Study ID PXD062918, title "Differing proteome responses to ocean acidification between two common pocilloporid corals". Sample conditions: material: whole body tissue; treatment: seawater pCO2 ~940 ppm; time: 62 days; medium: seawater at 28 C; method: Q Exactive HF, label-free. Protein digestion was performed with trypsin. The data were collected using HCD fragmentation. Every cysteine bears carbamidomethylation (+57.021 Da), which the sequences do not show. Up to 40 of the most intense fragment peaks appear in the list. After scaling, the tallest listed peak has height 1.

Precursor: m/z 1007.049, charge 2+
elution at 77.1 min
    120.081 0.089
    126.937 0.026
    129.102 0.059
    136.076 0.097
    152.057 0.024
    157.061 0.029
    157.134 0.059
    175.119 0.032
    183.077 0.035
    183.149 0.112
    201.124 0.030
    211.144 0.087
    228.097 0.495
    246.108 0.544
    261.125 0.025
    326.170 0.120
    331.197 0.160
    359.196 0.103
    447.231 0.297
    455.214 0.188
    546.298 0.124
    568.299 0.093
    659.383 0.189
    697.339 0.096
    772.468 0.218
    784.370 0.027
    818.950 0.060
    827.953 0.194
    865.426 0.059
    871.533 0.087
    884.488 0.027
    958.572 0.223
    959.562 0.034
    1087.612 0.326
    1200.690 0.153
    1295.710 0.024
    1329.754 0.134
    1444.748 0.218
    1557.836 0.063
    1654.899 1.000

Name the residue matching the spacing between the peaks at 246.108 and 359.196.
A residue mass of 113.084, that of leucine or isoleucine (L/I), matches the observed gap of 113.088.

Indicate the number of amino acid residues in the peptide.
20 residues.

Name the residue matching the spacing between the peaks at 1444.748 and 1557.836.
They sit 113.088 apart, and that matches leucine or isoleucine (L/I) (residue mass 113.084).

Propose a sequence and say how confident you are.
SSAIPLDEIESVILVGGGTR
Confidence in the match: 99%

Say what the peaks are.
175.119,y1
447.231,y5
546.298,y6
659.383,y7
772.468,y8
871.533,y9
958.572,y10
1087.612,y11
1200.690,y12
1329.754,y13
1444.748,y14
1557.836,y15
1654.899,y16
827.953,y16++
884.488,y17++
246.108,b3
359.196,b4
818.950,y16-H2O++
157.061,b2-H2O
228.097,b3-H2O
331.197,a4
183.149,internal-IP-CO
211.144,internal-IP
326.170,internal-PLD
455.214,internal-PLDE
568.299,internal-PLDEI
697.339,internal-PLDEIE

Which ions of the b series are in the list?
b3 and b4.

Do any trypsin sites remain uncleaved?
None were missed.

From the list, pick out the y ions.
y1, y5, y6, y7, y8, y9, y10, y11, y12, y13, y14, y15, y16 and y17.

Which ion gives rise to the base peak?
The ion y16 accounts for m/z 1654.899: the last 16 residues (PLDEIESVILVGGGTR), charge 1+.